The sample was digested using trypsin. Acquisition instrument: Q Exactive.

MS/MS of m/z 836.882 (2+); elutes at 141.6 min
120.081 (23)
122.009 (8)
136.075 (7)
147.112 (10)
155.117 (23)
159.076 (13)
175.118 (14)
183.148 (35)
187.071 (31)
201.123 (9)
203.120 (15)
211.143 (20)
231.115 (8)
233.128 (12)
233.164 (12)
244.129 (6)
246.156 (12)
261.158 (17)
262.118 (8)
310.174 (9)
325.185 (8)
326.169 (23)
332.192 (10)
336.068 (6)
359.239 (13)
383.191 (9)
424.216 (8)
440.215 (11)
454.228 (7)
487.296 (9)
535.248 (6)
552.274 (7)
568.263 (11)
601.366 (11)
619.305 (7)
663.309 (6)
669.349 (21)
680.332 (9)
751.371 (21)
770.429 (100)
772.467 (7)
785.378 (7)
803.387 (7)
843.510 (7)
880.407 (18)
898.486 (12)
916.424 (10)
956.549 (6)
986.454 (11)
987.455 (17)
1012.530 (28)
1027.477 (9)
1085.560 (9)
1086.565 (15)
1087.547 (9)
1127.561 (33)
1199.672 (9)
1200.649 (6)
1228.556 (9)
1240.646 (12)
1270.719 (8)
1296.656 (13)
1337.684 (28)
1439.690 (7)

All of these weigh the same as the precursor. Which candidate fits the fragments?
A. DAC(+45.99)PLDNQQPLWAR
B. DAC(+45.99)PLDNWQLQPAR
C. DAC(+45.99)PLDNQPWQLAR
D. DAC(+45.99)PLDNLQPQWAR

Answer: C

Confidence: almost certain, 99%
Ion assignments:
m/z 175.118: y1
m/z 246.156: y2
m/z 359.239: y3
m/z 487.296: y4
m/z 770.429: y6
m/z 898.486: y7
m/z 1012.530: y8
m/z 1127.561: y9
m/z 1240.646: y10
m/z 1337.684: y11
m/z 669.349: y11^2+
m/z 187.071: b2
m/z 336.068: b3
m/z 159.076: a2
m/z 326.169: int(PLD)
m/z 440.215: int(PLDN)